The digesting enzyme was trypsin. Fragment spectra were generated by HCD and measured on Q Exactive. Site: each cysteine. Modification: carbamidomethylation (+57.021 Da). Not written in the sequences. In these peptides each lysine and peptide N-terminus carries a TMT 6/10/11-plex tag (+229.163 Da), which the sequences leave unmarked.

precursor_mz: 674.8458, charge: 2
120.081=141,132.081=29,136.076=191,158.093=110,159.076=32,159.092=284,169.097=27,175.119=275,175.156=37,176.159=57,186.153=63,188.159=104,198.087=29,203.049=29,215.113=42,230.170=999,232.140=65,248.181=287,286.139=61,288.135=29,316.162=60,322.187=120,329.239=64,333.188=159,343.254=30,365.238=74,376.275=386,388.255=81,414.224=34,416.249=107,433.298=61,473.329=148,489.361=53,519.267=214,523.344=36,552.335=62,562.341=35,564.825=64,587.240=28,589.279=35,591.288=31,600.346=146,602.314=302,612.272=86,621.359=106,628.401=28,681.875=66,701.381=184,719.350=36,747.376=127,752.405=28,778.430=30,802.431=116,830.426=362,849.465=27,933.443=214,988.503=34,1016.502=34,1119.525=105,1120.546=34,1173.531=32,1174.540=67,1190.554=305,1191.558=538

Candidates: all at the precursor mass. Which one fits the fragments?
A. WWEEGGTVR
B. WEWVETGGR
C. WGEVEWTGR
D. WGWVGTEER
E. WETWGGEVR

Choose C, WGEVEWTGR. b and y ions with a match: 4 for A, 5 for B, 11 for C, 3 for D and 3 for E.

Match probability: 99%
Identified fragments:
- y1-17, 158.093
- Imm-W, 159.092
- y1, 175.119
- y2-17, 215.113
- cleaved tag, 230.170
- y2, 232.140
- internal-GEV, 286.139
- y3-17, 316.162
- y3, 333.188
- a1, 388.255
- b1, 416.249
- y4, 519.267
- b3, 602.314
- b4, 701.381
- y6, 747.376
- a5, 802.431
- b5, 830.426
- y8, 933.443
- a6, 988.503
- b6, 1016.502